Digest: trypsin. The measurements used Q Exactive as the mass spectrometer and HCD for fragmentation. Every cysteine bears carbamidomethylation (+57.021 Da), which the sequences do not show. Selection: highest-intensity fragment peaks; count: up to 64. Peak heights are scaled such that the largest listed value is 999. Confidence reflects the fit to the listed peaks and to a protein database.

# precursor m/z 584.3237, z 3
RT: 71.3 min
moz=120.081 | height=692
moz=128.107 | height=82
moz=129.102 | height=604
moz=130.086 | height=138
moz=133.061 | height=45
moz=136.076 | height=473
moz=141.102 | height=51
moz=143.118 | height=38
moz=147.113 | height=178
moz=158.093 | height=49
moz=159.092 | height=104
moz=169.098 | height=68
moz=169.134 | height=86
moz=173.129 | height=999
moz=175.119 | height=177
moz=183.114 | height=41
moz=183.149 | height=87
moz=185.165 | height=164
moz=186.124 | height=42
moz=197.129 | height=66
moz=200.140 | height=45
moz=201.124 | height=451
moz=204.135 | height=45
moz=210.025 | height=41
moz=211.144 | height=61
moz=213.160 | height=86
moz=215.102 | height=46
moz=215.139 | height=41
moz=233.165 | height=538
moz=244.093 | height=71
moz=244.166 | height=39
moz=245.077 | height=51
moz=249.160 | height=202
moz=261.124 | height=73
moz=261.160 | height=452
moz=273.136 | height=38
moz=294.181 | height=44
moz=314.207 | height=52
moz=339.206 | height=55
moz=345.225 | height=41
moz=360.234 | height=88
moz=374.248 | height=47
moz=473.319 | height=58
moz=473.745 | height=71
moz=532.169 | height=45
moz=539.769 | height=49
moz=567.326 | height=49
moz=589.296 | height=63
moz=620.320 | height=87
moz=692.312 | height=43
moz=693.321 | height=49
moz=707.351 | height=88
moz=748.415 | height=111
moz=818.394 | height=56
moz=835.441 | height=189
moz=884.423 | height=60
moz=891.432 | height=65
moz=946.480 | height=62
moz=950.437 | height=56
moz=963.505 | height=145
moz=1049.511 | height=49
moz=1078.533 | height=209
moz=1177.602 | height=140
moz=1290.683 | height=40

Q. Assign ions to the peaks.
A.
- F immonium, 120.081
- y_1-18, 129.102
- y_1-17, 130.086
- y_1, 147.113
- a_2, 173.129
- b_2-18, 183.114
- int VI-28, 185.165
- b_2, 201.124
- int VI, 213.160
- int VD, 215.102
- int IF-28, 233.165
- int DQ, 244.093
- int IF, 261.160
- b_3, 314.207
- y_3, 360.234
- y_4, 473.319
- y_9-17^2, 473.745
- y_10^2, 539.769
- y_7, 748.415
- y_8, 835.441
- y_9-17, 946.480
- y_9, 963.505
- y_10, 1078.533
- y_11, 1177.602
- y_12, 1290.683

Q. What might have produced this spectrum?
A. TVIFIVDQSGSMLGRK
Match confidence: high
Alternatives: none close

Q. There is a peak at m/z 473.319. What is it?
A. For m/z 473.319, the assignment is y_4: the last 4 residues (LGRK), charge 1+.

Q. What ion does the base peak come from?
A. m/z 173.129 is identified as a_2, representing the first 2 residues (TV), charge 1+, minus CO.

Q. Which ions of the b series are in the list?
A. b2 and b3.

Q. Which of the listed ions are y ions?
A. y1, y3, y4, y7, y8, y9, y10, y11 and y12.